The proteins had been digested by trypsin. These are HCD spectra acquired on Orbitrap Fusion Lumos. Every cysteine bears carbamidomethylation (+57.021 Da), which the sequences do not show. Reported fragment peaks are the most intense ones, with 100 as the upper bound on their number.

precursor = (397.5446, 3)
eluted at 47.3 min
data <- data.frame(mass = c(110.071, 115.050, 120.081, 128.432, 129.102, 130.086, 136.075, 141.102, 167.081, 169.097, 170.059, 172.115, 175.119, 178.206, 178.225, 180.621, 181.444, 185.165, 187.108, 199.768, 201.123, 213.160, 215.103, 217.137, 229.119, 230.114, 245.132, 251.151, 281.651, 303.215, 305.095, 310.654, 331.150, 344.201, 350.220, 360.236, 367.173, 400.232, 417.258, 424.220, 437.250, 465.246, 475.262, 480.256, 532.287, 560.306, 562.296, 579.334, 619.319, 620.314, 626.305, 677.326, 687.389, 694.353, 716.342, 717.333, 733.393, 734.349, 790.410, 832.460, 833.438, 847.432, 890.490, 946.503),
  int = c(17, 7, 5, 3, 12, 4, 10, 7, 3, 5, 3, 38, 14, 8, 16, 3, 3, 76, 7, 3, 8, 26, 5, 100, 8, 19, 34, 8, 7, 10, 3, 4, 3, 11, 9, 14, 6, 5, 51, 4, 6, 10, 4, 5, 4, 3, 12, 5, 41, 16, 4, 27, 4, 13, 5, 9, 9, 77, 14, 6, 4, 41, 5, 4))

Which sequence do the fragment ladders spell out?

A neutral mass of 1189.612 Da follows from the precursor at m/z 397.5446 with charge 3+.

y-ion ladder, read starting at the C-terminus, from H2O plus a proton (19.018):
y1 175.119: +156.101 = R
y? 417.258: +242.139 = a gap consistent with E + L/I, or K + N
y? 532.287: +115.029 = D
y? 619.319: +87.032 = S
y? 734.349: +115.030 = D
y? 847.432: +113.083 = L/I
y? 946.503: +99.071 = V
MH+ minus the last y ion: 244.12 = a gap consistent with F + P, or L/I + M

Stepping through the b ions from the N-terminus, beginning from a proton (1.007):
b2 245.132: +244.125 = a gap consistent with F + P, or L/I + M
b3 344.201: +99.069 = V

So far the sequence reads [244.125 Da]VLDSD[242.139 Da]R, with masses in place of the unread parts. I and L are not distinguished.

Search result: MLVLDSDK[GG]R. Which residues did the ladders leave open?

244.125 = ML (calculated 244.125)
242.139 = K[GG] (calculated 242.138)
Calculated mass 1189.613 Da; observed 1189.612 Da.

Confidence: confident
Peak identities: {"y1+": 175.119, "int LV-CO": 185.165, "int LD-CO": 201.123, "int LV": 213.160, "a2+": 217.137, "int LD": 229.119, "b2+": 245.132, "b3+": 344.201, "y2-NH3+": 400.232, "y2+": 417.258, "y6++": 424.220, "y7-NH3++": 465.246, "y3+": 532.287, "y4+": 619.319, "y5-H2O+": 716.342, "y5+": 734.349, "y6+": 847.432, "y7+": 946.503}